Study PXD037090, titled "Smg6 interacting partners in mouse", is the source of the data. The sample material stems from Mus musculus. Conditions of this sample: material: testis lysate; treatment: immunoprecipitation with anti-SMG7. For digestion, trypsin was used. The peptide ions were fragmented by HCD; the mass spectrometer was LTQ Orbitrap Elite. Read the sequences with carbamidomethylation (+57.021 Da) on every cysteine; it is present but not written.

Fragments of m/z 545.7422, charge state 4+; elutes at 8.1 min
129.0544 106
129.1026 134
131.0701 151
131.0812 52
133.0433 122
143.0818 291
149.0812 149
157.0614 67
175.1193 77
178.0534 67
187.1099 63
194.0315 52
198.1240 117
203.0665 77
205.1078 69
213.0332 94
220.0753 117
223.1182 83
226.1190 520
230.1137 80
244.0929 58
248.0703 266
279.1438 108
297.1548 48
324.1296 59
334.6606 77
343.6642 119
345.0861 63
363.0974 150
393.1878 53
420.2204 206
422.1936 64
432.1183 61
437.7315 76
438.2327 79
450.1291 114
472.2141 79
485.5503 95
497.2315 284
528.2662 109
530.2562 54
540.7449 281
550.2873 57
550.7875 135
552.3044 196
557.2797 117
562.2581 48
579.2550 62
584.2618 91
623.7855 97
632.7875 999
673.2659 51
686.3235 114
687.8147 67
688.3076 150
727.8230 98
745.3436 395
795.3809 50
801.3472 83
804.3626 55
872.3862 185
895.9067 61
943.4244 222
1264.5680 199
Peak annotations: 175.1193 (y1 +R) | 420.2204 (y4 +GTS) | 557.2797 (y5 +H) | 279.1438 (y5(2+)) | 686.3235 (y6 +E) | 343.6642 (y6(2+)) | 801.3472 (y7 +D) | 872.3862 (y8 +A) | 943.4244 (y9 +A) | 472.2141 (y9(2+)) | 540.7449 (y10(2+) +H) | 584.2618 (y11(2+) +S) | 1264.5680 (y12 +P) | 632.7875 (y12(2+)) | 422.1936 (y12(3+)) | 745.3436 (y14(2+) +PQ) | 497.2315 (y14(3+)) | 530.2562 (y15(3+) +V) | 895.9067 (y17(2+) +SD) | 143.0818 (b2 +AA) | 230.1137 (b3 +S) | 334.6606 (y6-H2O(2+)) | 623.7855 (y12-H2O(2+)) | 687.8147 (y13-H2O(2+)) | 688.3076 (y13-NH3(2+)) | 673.2659 (b7-H2O) | 198.1240 (int. PQ-CO) | 203.0665 (int. SD) | 220.0753 (int. SC-CO) | 226.1190 (int. PQ) | 248.0703 (int. SC) | 324.1296 (int. EHG) | 345.0861 (int. CSD-H2O) | 363.0974 (int. CSD) | 393.1878 (int. PSHA) | 450.1291 (int. SCSD) | 579.2550 (int. PSHAAD) | 133.0433 (immonium C(cam))
Rank 1: AASCSDVPQPSHAADEHGTSR
Est. probability: 99%
Molecular formula: C86H134N30O35S
Calculated mass: 2178.9349 Da
Matched intensity: 74%
Bond coverage: 15 of 20
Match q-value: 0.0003
Source protein: E3 ubiquitin-protein ligase RNF19A (Rnf19a, P50636)
Residues: 783-803
Species: Mus musculus
Neutral mass: 2178.940 Da
Order not fixed by the main ion series: S5-D6, P8-Q9, G18-S20